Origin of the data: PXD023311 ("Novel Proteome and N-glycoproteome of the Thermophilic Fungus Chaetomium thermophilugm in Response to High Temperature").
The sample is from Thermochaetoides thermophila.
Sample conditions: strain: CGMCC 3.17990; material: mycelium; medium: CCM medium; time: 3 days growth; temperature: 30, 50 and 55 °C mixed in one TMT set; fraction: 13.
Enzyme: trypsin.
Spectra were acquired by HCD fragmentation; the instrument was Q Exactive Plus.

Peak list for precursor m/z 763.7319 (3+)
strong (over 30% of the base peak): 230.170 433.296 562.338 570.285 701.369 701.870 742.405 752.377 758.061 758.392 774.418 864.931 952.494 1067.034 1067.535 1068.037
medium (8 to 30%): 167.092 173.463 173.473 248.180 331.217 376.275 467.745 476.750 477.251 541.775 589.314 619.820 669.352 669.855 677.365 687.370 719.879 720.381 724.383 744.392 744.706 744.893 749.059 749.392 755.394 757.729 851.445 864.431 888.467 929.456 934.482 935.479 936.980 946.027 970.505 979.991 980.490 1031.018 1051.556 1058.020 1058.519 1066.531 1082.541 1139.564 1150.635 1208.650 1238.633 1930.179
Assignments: 230.17 -> cleaved tag, 331.22 -> b1+, 376.28 -> y1+, 433.30 -> y2+, 541.78 -> y7++, 562.34 -> y3+, 570.29 -> y8++, 589.31 -> b4+, 619.82 -> y9++, 669.35 -> y10++, 669.86 -> y10++ M+1, 677.37 -> y4+, 701.37 -> b11++, 701.87 -> b11++ M+1, 719.88 -> y11++, 720.38 -> y11++ M+1, 724.38 -> a5+, 749.39 -> b12-H2O++, 752.38 -> b5+, 757.73 -> parent-H2O+++, 758.06 -> parent-NH3+++, 758.39 -> b12++, 774.42 -> y5+, 851.45 -> b6+, 864.43 -> b14++, 864.93 -> b14++ M+1, 888.47 -> y6+, 934.48 -> b7-H2O+, 935.48 -> b7-H2O+ M+1, 952.49 -> b7+, 979.99 -> y16++, 980.49 -> y16++ M+1, 1051.56 -> b8+, 1082.54 -> y7+, 1139.56 -> y8+, 1150.64 -> b9+, 1238.63 -> y9+
First choice: [TMT6plex]-TSGNYVTVVGH[Carbamidomethyl]NPDEGK[TMT6plex]
Certainty: 90%
Formula: C93[13C]8H159N25[15N]2O33
Explained intensity: 65%
Bonds covered: 14 of 16
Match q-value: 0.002
From protein: 60S ribosomal protein L2-like protein (CTHT_0023090, G0S4P8)
Location: 129-145
Species: Chaetomium thermophilum
Neutral mass: 2288.174 Da